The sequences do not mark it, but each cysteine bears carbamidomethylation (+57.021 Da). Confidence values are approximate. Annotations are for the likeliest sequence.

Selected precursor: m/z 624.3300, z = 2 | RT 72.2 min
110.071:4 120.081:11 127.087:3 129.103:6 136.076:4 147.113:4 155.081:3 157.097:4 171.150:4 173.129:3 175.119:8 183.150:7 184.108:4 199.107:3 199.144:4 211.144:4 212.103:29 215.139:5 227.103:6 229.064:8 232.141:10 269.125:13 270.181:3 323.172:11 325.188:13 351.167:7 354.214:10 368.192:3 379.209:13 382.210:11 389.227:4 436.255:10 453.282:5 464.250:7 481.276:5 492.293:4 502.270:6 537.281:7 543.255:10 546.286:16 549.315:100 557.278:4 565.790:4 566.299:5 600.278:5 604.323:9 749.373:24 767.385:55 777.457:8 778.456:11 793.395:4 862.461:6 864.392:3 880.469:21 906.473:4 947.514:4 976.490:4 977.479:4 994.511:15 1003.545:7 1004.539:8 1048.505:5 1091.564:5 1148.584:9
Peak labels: 175.119 -> y1 +R, 232.141 -> y2 +G, 379.209 -> y3 +F, 492.293 -> y4 +L, 549.315 -> y5 +G, 767.385 -> y6 +W[Dioxidation], 880.469 -> y7 +L, 994.511 -> y8 +N, 1091.564 -> y9 +P, 546.286 -> y9++, 1148.584 -> y10 +G, 157.097 -> b2 +VG, 368.192 -> b4 +PN, 481.276 -> b5 +L, 977.479 -> y8-NH3, 351.167 -> b4-NH3, 464.250 -> b5-NH3, 129.103 -> a2, 453.282 -> a5, 127.087 -> int(GP-CO), 155.081 -> int(GP), 184.108 -> int(PN-CO), 212.103 -> int(PN), 269.125 -> int(GPN), 325.188 -> int(PNL), 382.210 -> int(GPNL), 502.270 -> int(LW[Dioxidation]GL), 543.255 -> int(PNLW[Dioxidation]), 600.278 -> int(PNLW[Dioxidation]G), 120.081 -> F immonium
Candidate: VGPNLW[Dioxidation]GLFGR (90%)
Mods: dioxidation on W6
Monoisotopic mass: 1246.6459 Da
Backbone bonds with an ion: 10 of 10
Protein: Cytochrome c (cyc, Q6IQM2)
Observed mass: 1246.645 Da

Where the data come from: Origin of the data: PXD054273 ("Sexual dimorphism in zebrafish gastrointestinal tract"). The sample was obtained from Danio rerio. Recorded for this sample: material: gastrointestinal tract. Enzyme: trypsin. Spectra were recorded on Q Exactive HF using HCD fragmentation.